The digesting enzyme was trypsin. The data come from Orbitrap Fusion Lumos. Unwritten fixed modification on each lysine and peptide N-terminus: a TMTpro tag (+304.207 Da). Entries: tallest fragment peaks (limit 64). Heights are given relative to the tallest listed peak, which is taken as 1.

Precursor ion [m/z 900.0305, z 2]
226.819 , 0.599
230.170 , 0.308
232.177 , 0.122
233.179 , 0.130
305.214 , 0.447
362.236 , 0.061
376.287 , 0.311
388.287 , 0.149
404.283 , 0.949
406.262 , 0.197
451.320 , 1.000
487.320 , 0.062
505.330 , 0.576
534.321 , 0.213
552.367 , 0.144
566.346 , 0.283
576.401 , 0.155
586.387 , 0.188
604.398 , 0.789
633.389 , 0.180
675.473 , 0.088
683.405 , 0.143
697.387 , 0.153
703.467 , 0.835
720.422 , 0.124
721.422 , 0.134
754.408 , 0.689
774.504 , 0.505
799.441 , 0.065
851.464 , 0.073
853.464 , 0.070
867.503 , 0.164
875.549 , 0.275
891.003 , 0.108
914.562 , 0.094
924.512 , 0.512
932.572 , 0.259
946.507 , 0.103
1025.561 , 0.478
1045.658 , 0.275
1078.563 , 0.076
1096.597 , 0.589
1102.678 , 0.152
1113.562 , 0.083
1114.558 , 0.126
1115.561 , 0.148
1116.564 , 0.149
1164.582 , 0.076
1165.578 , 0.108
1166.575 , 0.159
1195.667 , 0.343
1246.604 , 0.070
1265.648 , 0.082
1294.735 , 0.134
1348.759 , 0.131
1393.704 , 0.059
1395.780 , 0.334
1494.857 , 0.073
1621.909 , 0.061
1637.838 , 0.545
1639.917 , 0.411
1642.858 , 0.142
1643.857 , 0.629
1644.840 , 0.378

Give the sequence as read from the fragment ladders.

Precursor: m/z 900.0305; charge: 2+; neutral mass: 1798.046 Da.

y series, read from the C-terminus, starting from water plus a proton (19.018):
y1 451.320: +432.302 = K(+304.21)
y2 566.346: +115.026 = D
y3 697.387: +131.041 = M
y4 754.408: +57.021 = G
y6 924.512: +170.104 = perhaps A + V, or G + L/I (order unknown)
y7 1025.561: +101.049 = T
y8 1096.597: +71.036 = A
y9 1195.667: +99.070 = V
y10 1294.735: +99.068 = V
y11 1395.780: +101.045 = T
The whole peptide (MH+) lies 403.27 above the last y ion, matching V with the terminal +304.21

Take a proton (1.007) as the start and read the b series from the N-terminus:
b1 404.283: +403.276 = V with the terminal +304.21
b2 505.330: +101.047 = T
b3 604.398: +99.068 = V
b4 703.467: +99.069 = V
b5 774.504: +71.037 = A
b6 875.549: +101.045 = T
b7 932.572: +57.023 = G
b8 1045.658: +113.086 = L/I
b9 1102.678: +57.020 = G
Going from the last b ion to the whole peptide (MH+ minus water): 678.37 = a stretch of undetermined residues

Matched to VTVVATGIGMDK, 1798.052 Da calc. The mass differences alone cannot distinguish L from I.

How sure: very strong, 99%
What each peak is: 451.32 y1+; 566.35 y2+; 697.39 y3+; 754.41 y4+; 924.51 y6+; 1025.56 y7+; 1096.60 y8+; 1195.67 y9+; 1294.74 y10+; 1395.78 y11+; 404.28 b1+; 505.33 b2+; 604.40 b3+; 703.47 b4+; 774.50 b5+; 875.55 b6+; 932.57 b7+; 1045.66 b8+; 1102.68 b9+; 487.32 b2-H2O+; 586.39 b3-H2O+; 914.56 b7-H2O+; 376.29 a1+; 576.40 a3+; 675.47 a4+; 305.21 tag ion